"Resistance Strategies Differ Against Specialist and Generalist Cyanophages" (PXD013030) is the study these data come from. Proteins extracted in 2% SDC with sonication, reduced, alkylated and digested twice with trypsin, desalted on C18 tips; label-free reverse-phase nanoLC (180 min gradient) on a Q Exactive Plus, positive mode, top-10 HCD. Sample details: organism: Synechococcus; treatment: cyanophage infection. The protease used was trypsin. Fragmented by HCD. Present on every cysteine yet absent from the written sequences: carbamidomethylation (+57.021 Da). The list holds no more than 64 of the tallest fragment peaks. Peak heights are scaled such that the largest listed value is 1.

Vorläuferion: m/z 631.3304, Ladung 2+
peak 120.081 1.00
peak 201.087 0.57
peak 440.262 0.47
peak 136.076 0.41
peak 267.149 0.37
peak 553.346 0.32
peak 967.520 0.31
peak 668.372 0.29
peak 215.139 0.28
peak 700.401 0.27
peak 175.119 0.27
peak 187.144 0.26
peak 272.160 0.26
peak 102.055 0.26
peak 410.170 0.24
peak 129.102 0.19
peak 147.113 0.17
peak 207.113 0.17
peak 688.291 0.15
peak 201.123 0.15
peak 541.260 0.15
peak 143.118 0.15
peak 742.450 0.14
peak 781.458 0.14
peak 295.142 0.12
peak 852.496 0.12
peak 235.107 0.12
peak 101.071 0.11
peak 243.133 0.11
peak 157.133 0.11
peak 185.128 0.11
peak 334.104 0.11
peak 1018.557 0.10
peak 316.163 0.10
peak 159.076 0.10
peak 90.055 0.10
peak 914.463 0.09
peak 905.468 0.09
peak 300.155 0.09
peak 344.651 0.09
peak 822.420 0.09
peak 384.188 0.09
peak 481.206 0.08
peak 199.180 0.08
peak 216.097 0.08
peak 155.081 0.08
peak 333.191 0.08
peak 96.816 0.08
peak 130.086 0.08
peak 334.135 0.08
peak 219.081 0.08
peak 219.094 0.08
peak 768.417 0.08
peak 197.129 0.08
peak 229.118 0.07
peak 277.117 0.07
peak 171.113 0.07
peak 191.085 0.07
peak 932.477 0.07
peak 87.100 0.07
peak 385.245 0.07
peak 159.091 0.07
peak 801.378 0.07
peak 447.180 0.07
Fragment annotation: immonium F at 120.081; y4 at 440.262; a2 at 267.149; y5 at 553.346; y9 at 967.520; y6 at 668.372; y1 at 175.119; b3 at 410.170; y7 at 781.458; b2 at 295.142; y8 at 852.496; int(DAL) at 300.155; b4 at 481.206
Putative IDs:
1. FFDALDLPPAR - almost certain, 99%
Molecular formula: C60H88N14O16 | Theoretical neutral mass: 1260.6503 Da | Precursor error: -3.2 ppm | Bond coverage: 7 of 10 | Precursor neutral mass: 1260.646 Da | Order taken from the database: P8-A10